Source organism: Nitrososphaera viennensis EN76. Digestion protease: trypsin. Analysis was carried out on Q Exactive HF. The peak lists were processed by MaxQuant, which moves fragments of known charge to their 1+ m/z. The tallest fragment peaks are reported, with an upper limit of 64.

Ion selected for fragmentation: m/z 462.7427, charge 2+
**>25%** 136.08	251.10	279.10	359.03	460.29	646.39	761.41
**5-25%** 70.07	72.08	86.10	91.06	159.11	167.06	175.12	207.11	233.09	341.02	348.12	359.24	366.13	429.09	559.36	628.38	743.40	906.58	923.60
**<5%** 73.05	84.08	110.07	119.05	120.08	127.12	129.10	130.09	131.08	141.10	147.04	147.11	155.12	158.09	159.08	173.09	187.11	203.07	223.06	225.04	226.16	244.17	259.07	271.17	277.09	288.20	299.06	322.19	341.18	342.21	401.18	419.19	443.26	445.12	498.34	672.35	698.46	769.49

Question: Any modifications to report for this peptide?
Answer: No modifications to list.

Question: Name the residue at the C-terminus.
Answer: Arginine [R].

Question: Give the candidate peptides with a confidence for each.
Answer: YDSVTALR (prob. 99%)

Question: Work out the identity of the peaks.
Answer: 72.08 is Imm-V; 86.10 is Imm-L/I; 136.08 is Imm-Y; 158.09 is y1-NH3; 159.11 is int(SV-CO); 173.09 is int(TA); 175.12 is y1; 187.11 is int(SV); 203.07 is int(DS); 251.10 is a2; 271.17 is y2-NH3; 279.10 is b2; 288.20 is y2; 342.21 is y3-NH3; 348.12 is b3-H2O; 359.24 is y3; 366.13 is b3; 443.26 is y4-NH3; 460.29 is y4; 559.36 is y5; 628.38 is y6-H2O; 646.39 is y6; 743.40 is y7-H2O; 761.41 is y7

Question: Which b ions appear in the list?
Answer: b2 and b3.

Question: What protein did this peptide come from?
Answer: Monovalent cation/proton antiporter-2 family protein (NVIE_020730, A0A060HLG2), residues 344 to 351.

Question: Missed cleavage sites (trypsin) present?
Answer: Missed sites: 0.

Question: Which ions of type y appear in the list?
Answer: y1, y2, y3, y4, y5, y6 and y7.